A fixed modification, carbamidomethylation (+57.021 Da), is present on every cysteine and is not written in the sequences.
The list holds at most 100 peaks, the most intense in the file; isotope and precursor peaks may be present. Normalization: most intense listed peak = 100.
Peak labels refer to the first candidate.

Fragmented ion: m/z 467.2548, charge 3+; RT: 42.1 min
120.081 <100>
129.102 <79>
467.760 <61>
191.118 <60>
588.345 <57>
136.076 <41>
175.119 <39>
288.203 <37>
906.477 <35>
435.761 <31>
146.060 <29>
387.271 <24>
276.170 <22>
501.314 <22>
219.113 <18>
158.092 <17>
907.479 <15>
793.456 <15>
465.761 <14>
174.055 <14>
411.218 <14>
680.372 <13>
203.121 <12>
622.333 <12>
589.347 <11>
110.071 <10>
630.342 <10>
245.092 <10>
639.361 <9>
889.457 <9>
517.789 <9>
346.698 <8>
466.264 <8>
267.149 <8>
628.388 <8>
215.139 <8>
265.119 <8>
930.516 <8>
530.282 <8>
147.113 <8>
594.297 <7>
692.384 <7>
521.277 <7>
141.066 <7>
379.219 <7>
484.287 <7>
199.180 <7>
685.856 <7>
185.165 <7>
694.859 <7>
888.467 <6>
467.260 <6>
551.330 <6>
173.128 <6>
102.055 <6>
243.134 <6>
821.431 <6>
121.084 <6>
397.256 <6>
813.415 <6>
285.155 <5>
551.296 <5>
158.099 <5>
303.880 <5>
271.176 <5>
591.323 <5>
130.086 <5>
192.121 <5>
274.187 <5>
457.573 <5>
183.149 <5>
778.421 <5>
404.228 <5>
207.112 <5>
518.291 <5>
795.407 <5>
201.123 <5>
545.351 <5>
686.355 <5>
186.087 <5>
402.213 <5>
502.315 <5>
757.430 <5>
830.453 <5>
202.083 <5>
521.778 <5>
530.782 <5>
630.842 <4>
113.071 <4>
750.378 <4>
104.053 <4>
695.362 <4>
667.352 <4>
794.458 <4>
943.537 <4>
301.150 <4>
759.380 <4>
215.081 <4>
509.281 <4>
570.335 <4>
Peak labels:
  175.119 y1
  288.203 y2
  387.271 y3
  501.314 y4
  588.345 y5
  778.421 y6
  906.477 y8
  517.789 y9^2
  591.323 y10^2
  219.113 b2
  551.296 b5
  622.333 b6
  158.092 y1-17
  271.176 y2-17
  484.287 y4-17
  570.335 y5-18
  888.467 y8-18
  889.457 y8-17
  509.281 y9-17^2
  267.149 b5-18^2
  191.118 a2
  202.083 SN internal
  276.170 FK internal
  301.150 SNV internal
  404.228 FKGA internal
  120.081 imm(F)
  121.084 imm(F) 13C
  192.121 a2 13C
  502.315 y4 13C
  518.291 y9^2 13C
  589.347 y5 13C
  907.479 y8 13C
Plausible peptides:
1. AFFKGAW(kyn)SNVLR [0.90]
Precursor mass error: +1.2 ppm; Matched intensity: 46%; Bond coverage: 10 of 11; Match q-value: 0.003; Order not fixed by the main ion series: A1-F2

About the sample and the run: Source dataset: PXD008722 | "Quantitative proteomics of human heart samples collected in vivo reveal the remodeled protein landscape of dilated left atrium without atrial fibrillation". Derived from Homo sapiens. Digestion enzyme: trypsin. Instrument: Q Exactive (fragmentation by HCD).